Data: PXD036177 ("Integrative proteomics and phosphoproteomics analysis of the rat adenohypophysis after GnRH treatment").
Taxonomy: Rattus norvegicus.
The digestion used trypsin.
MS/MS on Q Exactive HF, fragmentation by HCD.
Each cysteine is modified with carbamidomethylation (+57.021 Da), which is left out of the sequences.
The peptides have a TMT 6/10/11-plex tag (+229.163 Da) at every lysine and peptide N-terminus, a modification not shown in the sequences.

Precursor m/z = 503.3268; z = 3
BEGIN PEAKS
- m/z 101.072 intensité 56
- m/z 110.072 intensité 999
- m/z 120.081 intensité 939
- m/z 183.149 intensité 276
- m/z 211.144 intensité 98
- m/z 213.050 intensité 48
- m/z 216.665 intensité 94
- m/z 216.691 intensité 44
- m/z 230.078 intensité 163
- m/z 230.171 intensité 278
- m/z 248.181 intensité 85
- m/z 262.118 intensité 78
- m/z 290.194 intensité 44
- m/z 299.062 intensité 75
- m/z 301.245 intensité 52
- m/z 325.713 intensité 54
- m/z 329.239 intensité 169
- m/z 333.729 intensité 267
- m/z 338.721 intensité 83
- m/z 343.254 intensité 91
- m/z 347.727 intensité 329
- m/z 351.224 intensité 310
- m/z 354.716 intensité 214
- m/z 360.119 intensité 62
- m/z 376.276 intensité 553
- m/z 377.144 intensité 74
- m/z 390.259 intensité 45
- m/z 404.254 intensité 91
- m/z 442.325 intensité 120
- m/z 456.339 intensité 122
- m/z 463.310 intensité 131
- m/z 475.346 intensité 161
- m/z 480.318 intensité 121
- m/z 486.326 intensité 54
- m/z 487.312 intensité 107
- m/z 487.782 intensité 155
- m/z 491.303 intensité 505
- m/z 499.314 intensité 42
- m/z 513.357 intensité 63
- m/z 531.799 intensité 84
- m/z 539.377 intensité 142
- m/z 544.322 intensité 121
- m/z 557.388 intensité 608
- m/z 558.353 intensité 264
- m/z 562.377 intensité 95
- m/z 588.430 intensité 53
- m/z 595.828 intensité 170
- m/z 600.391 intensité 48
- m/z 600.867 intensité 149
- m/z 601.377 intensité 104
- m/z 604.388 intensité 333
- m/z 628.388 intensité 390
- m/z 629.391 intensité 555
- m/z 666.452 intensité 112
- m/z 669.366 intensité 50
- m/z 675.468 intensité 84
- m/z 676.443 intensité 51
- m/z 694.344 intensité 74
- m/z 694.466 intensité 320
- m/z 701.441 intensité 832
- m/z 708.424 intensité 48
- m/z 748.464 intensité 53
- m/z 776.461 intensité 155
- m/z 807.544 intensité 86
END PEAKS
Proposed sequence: LLTHLPLDK
Confidence in the match: very high
Formula: C65[13C]8H124N14[15N]2O17; Precursor error: +3.1 ppm; Share of listed intensity explained: 45%; Cleavages seen: 8 of 8; Observed mass: 1506.959 Da
Fragment ions: 110.07 imm. H; 183.15 int LP-CO; 211.14 int LP; 230.17 intact tag; 338.72 b4-H2O++; 343.25 b1; 347.73 b4++; 351.22 y4++; 376.28 y1; 456.34 b2; 491.30 y2; 539.38 b3-H2O; 557.39 b3; 604.39 y3; 701.44 y4